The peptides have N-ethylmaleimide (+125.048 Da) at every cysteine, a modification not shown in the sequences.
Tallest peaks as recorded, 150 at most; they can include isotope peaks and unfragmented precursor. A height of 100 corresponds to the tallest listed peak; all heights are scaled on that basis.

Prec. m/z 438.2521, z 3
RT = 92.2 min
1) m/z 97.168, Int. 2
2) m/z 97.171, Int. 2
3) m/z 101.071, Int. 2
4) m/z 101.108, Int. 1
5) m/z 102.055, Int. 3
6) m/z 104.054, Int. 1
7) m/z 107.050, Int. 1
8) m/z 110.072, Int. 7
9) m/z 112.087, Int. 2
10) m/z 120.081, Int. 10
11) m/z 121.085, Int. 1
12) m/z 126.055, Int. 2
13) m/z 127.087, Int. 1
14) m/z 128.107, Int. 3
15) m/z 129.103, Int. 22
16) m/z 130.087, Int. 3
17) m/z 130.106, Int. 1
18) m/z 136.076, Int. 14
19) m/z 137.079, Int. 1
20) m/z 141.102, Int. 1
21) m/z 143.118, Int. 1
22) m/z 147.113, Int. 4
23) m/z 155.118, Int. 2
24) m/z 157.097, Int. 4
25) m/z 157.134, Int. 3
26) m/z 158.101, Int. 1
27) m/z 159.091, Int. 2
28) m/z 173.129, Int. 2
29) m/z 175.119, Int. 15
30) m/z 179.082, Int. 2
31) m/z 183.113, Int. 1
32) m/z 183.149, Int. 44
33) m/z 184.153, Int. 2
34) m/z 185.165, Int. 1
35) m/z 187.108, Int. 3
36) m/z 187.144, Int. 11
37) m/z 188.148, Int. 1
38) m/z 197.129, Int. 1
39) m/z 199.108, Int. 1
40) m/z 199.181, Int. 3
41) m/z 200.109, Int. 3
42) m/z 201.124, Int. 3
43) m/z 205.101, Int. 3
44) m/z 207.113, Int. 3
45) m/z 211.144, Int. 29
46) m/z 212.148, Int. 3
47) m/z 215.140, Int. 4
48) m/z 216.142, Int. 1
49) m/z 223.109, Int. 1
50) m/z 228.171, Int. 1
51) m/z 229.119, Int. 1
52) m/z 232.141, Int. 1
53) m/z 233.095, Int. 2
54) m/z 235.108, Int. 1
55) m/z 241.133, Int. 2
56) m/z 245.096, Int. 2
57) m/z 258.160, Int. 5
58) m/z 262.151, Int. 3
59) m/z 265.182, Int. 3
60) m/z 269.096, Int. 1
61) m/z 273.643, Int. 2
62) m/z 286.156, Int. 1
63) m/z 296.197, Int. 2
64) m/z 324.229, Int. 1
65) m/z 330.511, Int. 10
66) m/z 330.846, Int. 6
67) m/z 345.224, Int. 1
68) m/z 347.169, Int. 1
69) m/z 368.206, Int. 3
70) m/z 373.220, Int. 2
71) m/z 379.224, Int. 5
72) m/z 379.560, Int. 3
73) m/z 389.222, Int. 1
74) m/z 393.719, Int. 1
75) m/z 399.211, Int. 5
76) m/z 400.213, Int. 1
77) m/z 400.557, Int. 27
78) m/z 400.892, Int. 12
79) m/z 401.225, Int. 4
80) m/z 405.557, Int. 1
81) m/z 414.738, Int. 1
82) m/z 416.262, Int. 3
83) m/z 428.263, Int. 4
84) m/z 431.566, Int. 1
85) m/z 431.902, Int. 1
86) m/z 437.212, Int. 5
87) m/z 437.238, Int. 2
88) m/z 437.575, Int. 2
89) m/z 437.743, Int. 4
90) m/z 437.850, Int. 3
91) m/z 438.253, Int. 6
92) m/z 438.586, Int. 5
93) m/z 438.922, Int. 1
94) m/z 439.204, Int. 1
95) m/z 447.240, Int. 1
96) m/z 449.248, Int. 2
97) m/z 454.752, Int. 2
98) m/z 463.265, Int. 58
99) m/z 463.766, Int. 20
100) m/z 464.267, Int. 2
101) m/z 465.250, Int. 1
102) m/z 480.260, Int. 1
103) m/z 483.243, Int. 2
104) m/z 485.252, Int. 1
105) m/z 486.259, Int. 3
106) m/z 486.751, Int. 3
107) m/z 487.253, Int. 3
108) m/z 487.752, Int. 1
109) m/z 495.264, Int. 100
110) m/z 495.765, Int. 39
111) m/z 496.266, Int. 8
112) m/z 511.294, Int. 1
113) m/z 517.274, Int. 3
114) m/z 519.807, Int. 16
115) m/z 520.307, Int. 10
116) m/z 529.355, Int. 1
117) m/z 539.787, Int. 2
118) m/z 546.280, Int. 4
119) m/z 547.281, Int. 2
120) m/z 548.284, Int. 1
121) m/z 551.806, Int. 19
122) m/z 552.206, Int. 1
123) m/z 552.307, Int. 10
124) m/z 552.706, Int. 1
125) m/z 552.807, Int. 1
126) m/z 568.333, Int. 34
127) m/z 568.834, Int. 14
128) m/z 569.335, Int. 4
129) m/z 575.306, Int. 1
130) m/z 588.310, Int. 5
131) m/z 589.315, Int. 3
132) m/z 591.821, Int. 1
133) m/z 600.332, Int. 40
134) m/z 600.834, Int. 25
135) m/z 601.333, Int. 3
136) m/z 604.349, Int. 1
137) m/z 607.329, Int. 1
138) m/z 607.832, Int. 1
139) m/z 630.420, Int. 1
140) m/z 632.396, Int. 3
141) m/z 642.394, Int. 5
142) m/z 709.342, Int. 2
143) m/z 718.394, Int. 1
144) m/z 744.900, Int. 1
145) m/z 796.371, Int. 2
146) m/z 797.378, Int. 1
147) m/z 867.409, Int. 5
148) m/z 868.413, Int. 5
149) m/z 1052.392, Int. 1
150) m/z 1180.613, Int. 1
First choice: LPLPM(ox)SEVVRR (0.99)
Modified residues: oxidation on M5 | Molecular formula: C57H101N17O16S | Calculated monoisotopic mass: 1311.7333 Da | Precursor error: +0.9 ppm | Explained intensity: 69% | Cleavages seen: 6 of 10 | Taxon: Drosophila melanogaster | Measured neutral mass: 1311.734 Da | Order not fixed by the main ion series: P4-M5, S6-E7, V8-R10
Peak labels:
imm(E)	102.055
imm(M)	104.054
imm(R-NH3)	112.087
y_1	175.119
a_2	183.149
a_2 13C	184.153
internal EV-CO	201.124
b_2	211.144
b_2 13C	212.148
internal EV	229.119
internal PM(ox)	245.096
y_4++	265.182
b_3	324.229
y_8+++	330.511
y_8+++ 13C	330.846
y_9+++	368.206
y_6++	373.220
y_10+++	400.557
y_10+++ 13C	400.892
y_10+++ 13C2	401.225
precursor+++	438.253
precursor+++ 13C	438.586
precursor+++ 13C2	438.922
y_8-CH4SO++	463.265
y_8-CH4SO++ 13C	463.766
y_8-CH4SO++ 13C2	464.267
y_8-H2O++	486.259
y_8-NH3++	486.751
y_8-NH3++ 13C	487.253
y_8-NH3++ 13C2	487.752
y_8++	495.264
y_8++ 13C	495.765
y_8++ 13C2	496.266
y_9-CH4SO++	519.807
y_9-CH4SO++ 13C	520.307
y_4	529.355
y_9++	551.806
y_9++ 13C	552.307
y_9++ 13C2	552.807
y_10-CH4SO++	568.333
y_10-CH4SO++ 13C	568.834
y_10-CH4SO++ 13C2	569.335
y_10-NH3++	591.821
y_10++	600.332
y_10++ 13C	600.834
y_10++ 13C2	601.333
Likely also present: KVTIASYFHSR (3+, m/z 436.91): b_2 228.171, y_2 262.151, y_3 399.211, y_4 546.280, y_5 709.342, y_6 796.371, y_7 867.409, y_10 1180.613

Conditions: In terms of species, the sample is from Drosophila melanogaster. Recorded for this sample: strain: S2R+; material: cells; genotype: control knockdown (lacZ dsRNA). Protease used: trypsin. Fragmentation was carried out by HCD, with Q Exactive Plus as the instrument.